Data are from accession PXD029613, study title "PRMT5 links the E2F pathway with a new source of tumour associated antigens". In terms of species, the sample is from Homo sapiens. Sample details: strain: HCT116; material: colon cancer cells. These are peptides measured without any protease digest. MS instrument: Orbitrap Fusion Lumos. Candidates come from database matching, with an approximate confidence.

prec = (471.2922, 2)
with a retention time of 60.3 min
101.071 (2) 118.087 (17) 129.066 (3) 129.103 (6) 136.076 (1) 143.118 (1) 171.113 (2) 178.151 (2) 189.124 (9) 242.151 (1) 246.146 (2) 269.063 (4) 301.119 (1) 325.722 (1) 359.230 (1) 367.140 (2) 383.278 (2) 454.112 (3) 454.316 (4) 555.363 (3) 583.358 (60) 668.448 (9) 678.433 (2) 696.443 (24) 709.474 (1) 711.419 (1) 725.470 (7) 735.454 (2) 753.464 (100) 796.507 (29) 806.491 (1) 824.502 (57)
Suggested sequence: RLLAEIGAV - very high, 99%
PTMs: none | Error: -0.8 ppm | Cleavages seen: 6 of 8 | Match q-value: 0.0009 | Residues whose order the peaks leave open: R1-L3
Matched peaks:
ion	m/z
int(GA-CO)	101.071
y1	118.087
int(GA)	129.066
y2-H2O	171.113
y2	189.124
int(IGA)	242.151
y3	246.146
y4	359.230
b3	383.278
b4	454.316
a5	555.363
b5	583.358
a6	668.448
b6-H2O	678.433
b6	696.443
a7	725.470
b7-H2O	735.454
b7	753.464
a8	796.507
b8-H2O	806.491
b8	824.502